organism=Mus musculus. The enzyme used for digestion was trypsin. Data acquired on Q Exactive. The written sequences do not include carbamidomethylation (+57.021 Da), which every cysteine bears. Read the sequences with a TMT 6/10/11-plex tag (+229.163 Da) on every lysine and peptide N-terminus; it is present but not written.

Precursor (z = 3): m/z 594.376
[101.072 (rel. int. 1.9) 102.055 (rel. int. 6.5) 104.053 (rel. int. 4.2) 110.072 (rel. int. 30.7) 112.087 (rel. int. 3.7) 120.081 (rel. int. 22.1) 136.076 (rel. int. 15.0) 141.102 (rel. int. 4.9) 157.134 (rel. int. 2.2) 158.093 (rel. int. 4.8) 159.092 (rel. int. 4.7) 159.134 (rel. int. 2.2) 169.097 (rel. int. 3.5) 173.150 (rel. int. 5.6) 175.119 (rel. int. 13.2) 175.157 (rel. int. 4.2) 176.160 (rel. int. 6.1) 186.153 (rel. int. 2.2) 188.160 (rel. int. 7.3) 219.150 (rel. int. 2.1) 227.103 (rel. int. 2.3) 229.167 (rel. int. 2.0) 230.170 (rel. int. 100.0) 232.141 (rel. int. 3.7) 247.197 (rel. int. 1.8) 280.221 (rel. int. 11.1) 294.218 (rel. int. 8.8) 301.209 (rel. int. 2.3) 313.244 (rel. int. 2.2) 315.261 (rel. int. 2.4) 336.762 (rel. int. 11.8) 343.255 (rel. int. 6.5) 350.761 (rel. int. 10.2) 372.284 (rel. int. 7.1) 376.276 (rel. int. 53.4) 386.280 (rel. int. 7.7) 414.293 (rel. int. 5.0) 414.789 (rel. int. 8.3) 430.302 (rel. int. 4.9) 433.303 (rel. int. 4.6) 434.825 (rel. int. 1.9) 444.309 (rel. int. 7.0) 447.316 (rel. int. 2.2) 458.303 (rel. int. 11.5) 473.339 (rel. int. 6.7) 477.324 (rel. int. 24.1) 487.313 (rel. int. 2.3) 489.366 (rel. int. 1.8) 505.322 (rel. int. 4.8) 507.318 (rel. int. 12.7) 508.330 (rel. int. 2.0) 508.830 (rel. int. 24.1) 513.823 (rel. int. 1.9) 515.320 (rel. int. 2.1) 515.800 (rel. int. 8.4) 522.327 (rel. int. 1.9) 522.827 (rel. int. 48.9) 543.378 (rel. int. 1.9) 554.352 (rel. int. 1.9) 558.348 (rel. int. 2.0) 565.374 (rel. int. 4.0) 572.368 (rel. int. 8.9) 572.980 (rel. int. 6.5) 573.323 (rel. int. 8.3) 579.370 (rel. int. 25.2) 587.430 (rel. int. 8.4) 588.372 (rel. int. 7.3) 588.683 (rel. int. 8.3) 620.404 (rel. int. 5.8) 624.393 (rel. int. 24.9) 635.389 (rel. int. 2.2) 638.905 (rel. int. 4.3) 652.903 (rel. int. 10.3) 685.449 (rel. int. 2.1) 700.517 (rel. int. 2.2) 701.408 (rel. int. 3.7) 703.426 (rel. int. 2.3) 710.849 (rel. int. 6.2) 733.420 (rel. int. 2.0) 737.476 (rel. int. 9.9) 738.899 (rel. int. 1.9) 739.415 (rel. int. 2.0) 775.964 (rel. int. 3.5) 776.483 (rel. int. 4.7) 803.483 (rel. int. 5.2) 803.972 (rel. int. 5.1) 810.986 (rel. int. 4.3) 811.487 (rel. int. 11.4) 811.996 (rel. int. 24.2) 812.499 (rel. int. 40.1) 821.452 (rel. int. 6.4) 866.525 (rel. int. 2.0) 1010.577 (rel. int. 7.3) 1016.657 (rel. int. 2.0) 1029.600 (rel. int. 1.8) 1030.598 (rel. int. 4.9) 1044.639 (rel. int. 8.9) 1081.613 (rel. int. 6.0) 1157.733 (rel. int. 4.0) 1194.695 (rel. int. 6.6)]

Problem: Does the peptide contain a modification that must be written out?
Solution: No, none.

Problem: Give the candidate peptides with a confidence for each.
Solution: KLAGSELFTK
Est. probability: 0.99
Alternative assignments: -

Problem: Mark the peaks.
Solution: 102.055 -> immonium E, 120.081 -> immonium F, 230.170 -> tag ion, 294.218 -> b1 2+, 350.761 -> b2 2+, 376.276 -> y1, 386.280 -> b3 2+, 414.789 -> b4 2+, 458.303 -> b5 2+, 477.324 -> y2, 513.823 -> b6-H2O 2+, 522.827 -> b6 2+, 579.370 -> b7 2+, 587.430 -> b1, 588.372 -> p-H2O 3+, 624.393 -> y3, 652.903 -> b8 2+, 700.517 -> b2, 703.426 -> b9 2+, 737.476 -> y4, 866.525 -> y5, 1010.577 -> y7, 1016.657 -> a6, 1044.639 -> b6, 1081.613 -> y8, 1157.733 -> b7, 1194.695 -> y9